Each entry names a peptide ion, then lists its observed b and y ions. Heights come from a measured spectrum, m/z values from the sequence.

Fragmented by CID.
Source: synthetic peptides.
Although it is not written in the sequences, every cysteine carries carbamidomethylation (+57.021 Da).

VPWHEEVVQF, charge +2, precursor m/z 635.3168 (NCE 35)
(294.145, 140) (y2)
(393.213, 60) (y3)
(439.214, 80) (b7²⁺)
(488.748, 150) (b8²⁺)
(492.282, 10) (y4)
(520.267, 20) (b4)
(552.777, 1000) (b9²⁺)
(585.783, 40) (y9²⁺)
(621.324, 10) (y5)
(778.352, 60) (b6)
(877.420, 250) (b7)
(976.489, 460) (b8)
(1104.547, 80) (b9)

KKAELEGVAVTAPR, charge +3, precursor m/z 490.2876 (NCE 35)
(175.119, 40) (y1)
(222.632, 20) (y4²⁺)
(272.172, 150) (y2)
(285.684, 20) (b5²⁺)
(307.685, 70) (y6²⁺)
(328.234, 10) (b3)
(343.209, 360) (y3)
(350.205, 40) (b6²⁺)
(357.219, 30) (y7²⁺)
(385.730, 30) (y8²⁺)
(428.250, 610) (b8²⁺)
(444.257, 940) (y4)
(450.251, 100) (y9²⁺)
(457.277, 40) (b4)
(463.769, 820) (b9²⁺)
(506.793, 10) (y10²⁺)
(513.303, 1000) (b10²⁺)
(543.325, 590) (y5)
(563.827, 340) (b11²⁺)
(570.361, 60) (b5)
(571.314, 30) (y11²⁺)
(599.346, 130) (b12²⁺)
(614.362, 550) (y6)
(647.872, 20) (b13²⁺)
(670.880, 120) (y13²⁺)
(699.404, 90) (b6)
(713.430, 10) (y7)
(756.425, 40) (b7)
(770.452, 60) (y8)
(855.493, 140) (b8)
(926.531, 100) (b9)
(1025.599, 20) (b10)

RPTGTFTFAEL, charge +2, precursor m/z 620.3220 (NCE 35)
(254.161, 10) (b2)
(261.145, 20) (y2)
(332.182, 20) (y3)
(454.735, 40) (b8²⁺)
(479.250, 30) (y4)
(490.253, 250) (b9²⁺)
(513.278, 40) (b5)
(554.775, 1000) (b10²⁺)
(580.298, 20) (y5)
(660.346, 40) (b6)
(727.366, 20) (y6)
(761.394, 70) (b7)
(908.462, 140) (b8)
(979.500, 230) (b9)
(986.483, 10) (y9)
(1108.542, 70) (b10)

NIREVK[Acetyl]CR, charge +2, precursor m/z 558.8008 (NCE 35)
(175.119, 170) (y1)
(228.134, 110) (b2)
(257.143, 40) (b4²⁺)
(302.665, 60) (y4²⁺)
(306.677, 10) (b5²⁺)
(335.150, 250) (y2)
(367.187, 130) (y5²⁺)
(384.235, 280) (b3)
(391.730, 40) (b6²⁺)
(445.237, 330) (y6²⁺)
(471.745, 70) (b7²⁺)
(501.779, 380) (y7²⁺)
(505.255, 470) (y3)
(513.278, 820) (b4)
(604.324, 610) (y4)
(612.346, 370) (b5)
(733.366, 1000) (y5)
(782.452, 920) (b6)
(889.467, 40) (y6)
(942.483, 400) (b7)

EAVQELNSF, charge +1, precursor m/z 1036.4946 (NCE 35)
(367.161, 20) (y3)
(428.214, 100) (b4)
(480.245, 50) (y4)
(557.257, 310) (b5)
(609.288, 180) (y5)
(670.341, 770) (b6)
(737.346, 400) (y6)
(784.384, 530) (b7)
(836.415, 300) (y7)
(871.416, 1000) (b8)

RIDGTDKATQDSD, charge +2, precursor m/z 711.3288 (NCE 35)
(270.192, 20) (b2)
(385.219, 440) (b3)
(393.709, 10) (b7²⁺)
(429.227, 30) (b8²⁺)
(440.188, 20) (y8²⁺)
(464.162, 20) (y4)
(479.751, 60) (b9²⁺)
(519.223, 30) (y10²⁺)
(543.289, 140) (b5)
(565.210, 130) (y5)
(601.294, 1000) (b11²⁺)
(636.247, 130) (y6)
(644.810, 220) (b12²⁺)
(658.315, 540) (b6)
(764.342, 210) (y7)
(786.410, 280) (b7)
(857.448, 160) (b8)
(879.369, 40) (y8)
(958.495, 150) (b9)
(980.417, 30) (y9)
(1037.438, 420) (y10)
(1086.554, 20) (b10)
(1152.465, 20) (y11)

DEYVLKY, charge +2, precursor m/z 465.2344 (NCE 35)
(182.081, 670) (y1)
(245.077, 230) (b2)
(310.176, 120) (y2)
(343.200, 50) (y5²⁺)
(374.697, 180) (b6²⁺)
(408.140, 160) (b3)
(423.260, 190) (y3)
(507.209, 180) (b4)
(522.329, 190) (y4)
(620.293, 340) (b5)
(685.392, 400) (y5)
(748.388, 1000) (b6)